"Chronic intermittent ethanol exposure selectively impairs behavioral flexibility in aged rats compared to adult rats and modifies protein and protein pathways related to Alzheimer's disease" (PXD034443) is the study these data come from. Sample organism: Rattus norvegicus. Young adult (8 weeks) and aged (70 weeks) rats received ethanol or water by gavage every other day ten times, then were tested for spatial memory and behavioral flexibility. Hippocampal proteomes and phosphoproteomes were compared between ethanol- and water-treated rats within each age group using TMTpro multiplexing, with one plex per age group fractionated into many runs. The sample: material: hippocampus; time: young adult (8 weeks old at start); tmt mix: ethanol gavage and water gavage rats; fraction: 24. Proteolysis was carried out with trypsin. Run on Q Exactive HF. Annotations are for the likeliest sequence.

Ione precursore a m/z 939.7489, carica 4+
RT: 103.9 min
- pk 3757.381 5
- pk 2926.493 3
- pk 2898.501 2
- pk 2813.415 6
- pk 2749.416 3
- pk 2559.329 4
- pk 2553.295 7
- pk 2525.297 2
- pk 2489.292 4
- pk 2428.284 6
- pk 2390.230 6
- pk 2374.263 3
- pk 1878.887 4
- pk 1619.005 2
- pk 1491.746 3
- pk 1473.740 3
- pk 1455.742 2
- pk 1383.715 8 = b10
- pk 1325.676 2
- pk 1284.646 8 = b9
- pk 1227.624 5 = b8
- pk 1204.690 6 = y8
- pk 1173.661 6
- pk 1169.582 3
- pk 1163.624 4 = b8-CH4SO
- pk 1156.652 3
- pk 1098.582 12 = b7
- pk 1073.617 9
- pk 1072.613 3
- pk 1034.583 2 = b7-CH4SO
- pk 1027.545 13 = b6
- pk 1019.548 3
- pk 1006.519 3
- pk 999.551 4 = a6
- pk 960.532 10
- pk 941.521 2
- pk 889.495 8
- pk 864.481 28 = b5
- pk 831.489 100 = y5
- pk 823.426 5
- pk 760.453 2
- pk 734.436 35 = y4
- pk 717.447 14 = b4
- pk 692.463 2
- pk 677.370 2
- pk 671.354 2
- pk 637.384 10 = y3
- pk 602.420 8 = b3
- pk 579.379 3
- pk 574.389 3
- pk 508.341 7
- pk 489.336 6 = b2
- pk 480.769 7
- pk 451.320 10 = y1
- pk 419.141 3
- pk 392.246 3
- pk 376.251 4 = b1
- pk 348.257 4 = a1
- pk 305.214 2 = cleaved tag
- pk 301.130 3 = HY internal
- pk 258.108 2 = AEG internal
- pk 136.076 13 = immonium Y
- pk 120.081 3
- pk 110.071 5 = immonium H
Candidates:
1) (+304.21)-ALIDM(+15.99)YAEGVADLDEIVLHYPYIPPGEK(+304.21) 98%
Elemental formula: C161[13C]14H269N33[15N]4O51S
Theoretical neutral mass: 3754.9665 Da
Share of listed intensity explained: 66%
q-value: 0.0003
Precursor neutral mass: 3754.966 Da